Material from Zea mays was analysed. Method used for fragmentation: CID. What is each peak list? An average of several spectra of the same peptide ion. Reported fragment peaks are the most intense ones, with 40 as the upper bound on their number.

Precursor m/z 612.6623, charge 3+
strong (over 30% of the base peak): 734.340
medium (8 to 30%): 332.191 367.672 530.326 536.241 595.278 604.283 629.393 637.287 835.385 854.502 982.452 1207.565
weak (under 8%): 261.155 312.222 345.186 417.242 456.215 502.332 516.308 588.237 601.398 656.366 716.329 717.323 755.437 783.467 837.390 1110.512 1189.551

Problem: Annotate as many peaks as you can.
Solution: {"261.155": "LF internal", "312.222": "b3", "332.191": "LFA internal", "367.672": "y6^2", "502.332": "a5", "530.326": "b5", "536.241": "y4", "588.237": "PTC[+57.0215]TQ internal", "595.278": "y11-H2O^2", "601.398": "a6", "604.283": "y11^2", "629.393": "b6", "637.287": "y5", "716.329": "y6-H2O", "717.323": "y6-H2O M+1", "734.340": "y6", "783.467": "b8", "835.385": "y7", "854.502": "b9", "982.452": "y8", "1110.512": "y10", "1189.551": "y11-H2O", "1207.565": "y11"}

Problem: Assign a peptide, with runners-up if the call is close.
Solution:
  VVLFAVPGAFTPTC[+57.0215]TQK, 0.99

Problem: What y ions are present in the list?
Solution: y4, y5, y6, y7, y8, y10 and y11.

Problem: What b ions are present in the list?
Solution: b3, b5, b6, b8 and b9.

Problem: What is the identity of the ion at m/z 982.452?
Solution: mz=982.452; ion=y8; description=the last 8 residues (FTPTCTQK), charge 1+